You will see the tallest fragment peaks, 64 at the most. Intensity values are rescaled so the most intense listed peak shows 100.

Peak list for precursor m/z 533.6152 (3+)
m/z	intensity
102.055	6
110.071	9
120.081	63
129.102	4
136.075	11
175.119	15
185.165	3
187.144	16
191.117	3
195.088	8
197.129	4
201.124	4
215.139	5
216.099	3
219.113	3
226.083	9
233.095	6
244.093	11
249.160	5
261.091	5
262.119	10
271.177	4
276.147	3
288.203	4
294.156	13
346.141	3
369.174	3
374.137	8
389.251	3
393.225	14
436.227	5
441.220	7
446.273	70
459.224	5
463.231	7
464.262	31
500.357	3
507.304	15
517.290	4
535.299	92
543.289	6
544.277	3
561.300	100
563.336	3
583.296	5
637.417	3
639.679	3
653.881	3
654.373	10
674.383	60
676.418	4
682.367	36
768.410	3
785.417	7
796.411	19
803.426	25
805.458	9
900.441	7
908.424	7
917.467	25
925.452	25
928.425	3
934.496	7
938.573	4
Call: HGVVAAFNELDGTLR
Chance of being right: 99%
Protein match: ER membrane protein complex subunit 1 (TGME49_205740, S8F8Q7) | Organism: Toxoplasma gondii | Observed mass: 1597.824 Da | Order not fixed by the main ion series: H1-G2
Explained peaks: 102.06 [imm(E)]; 110.07 [imm(H)]; 120.08 [imm(F)]; 175.12 [y1]; 187.14 [int TL-CO]; 191.12 [int AF-CO]; 195.09 [b2]; 197.13 [int TL-H2O]; 215.14 [int TL]; 216.10 [int NE-CO]; 219.11 [int AF]; 226.08 [int NE-H2O]; 244.09 [int NE]; 262.12 [int FN]; 271.18 [y2-NH3]; 276.15 [b3-H2O]; 288.20 [y2]; 294.16 [b3]; 389.25 [y3]; 393.23 [b4]; 446.27 [y4]; 463.23 [b9++]; 464.26 [b5]; 507.30 [a6]; 517.29 [b6-H2O]; 535.30 [b6]; 543.29 [y5-H2O]; 544.28 [y5-NH3]; 561.30 [y5]; 654.37 [a7]; 674.38 [y6]; 682.37 [b7]; 785.42 [y7-H2O]; 796.41 [b8]; 803.43 [y7]; 900.44 [y8-NH3]; 908.42 [b9-NH3]; 917.47 [y8]; 925.45 [b9]

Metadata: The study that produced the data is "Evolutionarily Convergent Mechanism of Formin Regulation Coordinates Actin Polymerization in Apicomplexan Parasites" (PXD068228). Material from Toxoplasma gondii ME49 was analysed. Experimental condition: strain: ME49; extract: in-gel tryptic digest. Protease: trypsin. Instrument = Orbitrap Eclipse.